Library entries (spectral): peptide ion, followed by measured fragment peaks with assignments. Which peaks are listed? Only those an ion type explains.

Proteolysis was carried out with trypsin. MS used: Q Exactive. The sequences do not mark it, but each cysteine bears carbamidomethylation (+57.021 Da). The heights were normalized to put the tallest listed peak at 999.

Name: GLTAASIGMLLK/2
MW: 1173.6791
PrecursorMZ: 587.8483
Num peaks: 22
104.05 81 M immonium
129.10 191 y1-H2O
130.09 176 y1-NH3
143.12 999 a2
147.11 417 y1
171.11 391 b2
226.12 74 internal TAA-H2O
244.13 53 internal TAA
254.15 492 b3-H2O
258.14 112 internal SIG
260.20 264 y2
272.16 153 b3
302.15 261 internal IGM
325.19 221 b4-H2O
373.28 210 y3
389.18 80 internal SIGM
561.34 305 y5
674.43 108 y6
761.46 394 y7
832.50 437 y8
903.53 207 y9
1004.58 161 y10
Estimated probability: 99%